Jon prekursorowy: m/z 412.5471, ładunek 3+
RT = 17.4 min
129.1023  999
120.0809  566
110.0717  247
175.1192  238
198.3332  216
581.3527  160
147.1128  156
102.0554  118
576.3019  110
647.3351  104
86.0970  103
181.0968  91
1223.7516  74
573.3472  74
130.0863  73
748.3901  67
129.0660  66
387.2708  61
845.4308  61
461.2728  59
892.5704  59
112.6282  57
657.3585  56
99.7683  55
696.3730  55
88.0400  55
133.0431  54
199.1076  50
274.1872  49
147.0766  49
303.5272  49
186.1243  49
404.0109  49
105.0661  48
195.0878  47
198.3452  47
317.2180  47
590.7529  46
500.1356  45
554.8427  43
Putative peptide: FKDPTADGKEK
Certainty: 99%
Modifications: none
Elemental formula: C54H86N14O19
Share of listed intensity explained: 51%
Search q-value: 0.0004
Protein: H(+)-transporting two-sector ATPase (A0A3Q0KP48)
Location: 588-598
Neutral mass: 1234.619 Da
Residues the ladder does not order: F1-D3, G8-E10
Peak assignments:
129.1023  999 y1-18
120.0809  566 Imm-F
110.0717  247 n/a
175.1192  238 n/a
198.3332  216 n/a
581.3527  160 n/a
147.1128  156 y1
102.0554  118 Imm-E
576.3019  110 y5
647.3351  104 y6
86.0970  103 n/a
181.0968  91 n/a
1223.7516  74 n/a
573.3472  74 n/a
130.0863  73 y1-17
748.3901  67 y7
129.0660  66 n/a
387.2708  61 n/a
845.4308  61 y8
461.2728  59 y4
892.5704  59 n/a
112.6282  57 n/a
657.3585  56 n/a
99.7683  55 n/a
696.3730  55 n/a
88.0400  55 Imm-D
133.0431  54 n/a
199.1076  50 n/a
274.1872  49 n/a
147.0766  49 n/a
303.5272  49 n/a
186.1243  49 n/a
404.0109  49 n/a
105.0661  48 n/a
195.0878  47 n/a
198.3452  47 n/a
317.2180  47 n/a
590.7529  46 n/a
500.1356  45 n/a
554.8427  43 n/a

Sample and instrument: Source species: Schistosoma mansoni. The protease here was trypsin.